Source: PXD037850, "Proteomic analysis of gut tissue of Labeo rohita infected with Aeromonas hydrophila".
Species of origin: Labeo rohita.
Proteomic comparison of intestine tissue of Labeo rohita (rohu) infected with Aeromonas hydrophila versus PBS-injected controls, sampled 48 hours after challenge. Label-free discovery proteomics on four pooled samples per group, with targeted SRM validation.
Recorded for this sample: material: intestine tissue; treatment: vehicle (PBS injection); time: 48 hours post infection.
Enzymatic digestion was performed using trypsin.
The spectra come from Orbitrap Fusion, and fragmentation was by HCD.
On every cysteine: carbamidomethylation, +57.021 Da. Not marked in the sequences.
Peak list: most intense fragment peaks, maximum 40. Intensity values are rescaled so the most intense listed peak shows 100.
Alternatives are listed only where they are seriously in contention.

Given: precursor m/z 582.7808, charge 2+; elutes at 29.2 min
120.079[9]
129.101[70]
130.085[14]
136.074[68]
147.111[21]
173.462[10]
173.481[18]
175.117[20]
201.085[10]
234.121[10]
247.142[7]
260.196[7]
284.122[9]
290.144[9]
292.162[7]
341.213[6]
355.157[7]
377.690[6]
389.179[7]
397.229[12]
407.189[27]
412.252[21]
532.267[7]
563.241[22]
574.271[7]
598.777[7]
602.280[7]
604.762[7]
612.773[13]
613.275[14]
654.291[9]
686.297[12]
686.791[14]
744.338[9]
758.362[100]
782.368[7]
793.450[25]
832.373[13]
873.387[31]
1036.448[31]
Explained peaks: {"y6": 758.362, "imm(Y)": 136.074, "y8": 1036.448, "y7": 873.387, "b3": 407.189, "y1": 175.117, "y2": 290.144, "y4": 532.267, "b3-H2O": 389.179, "b2": 292.162}
Putative IDs:
* KYDPELEDR, probability 99%
Modified residues: none; Elemental formula: C50H77N13O19; Theoretical neutral mass: 1163.5459 Da; Precursor mass error: +1.0 ppm; Intensity explained: 43%; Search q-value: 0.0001; From protein: Transgelin (ROHU_005320, A0A498LHR2); Position in protein: 21-29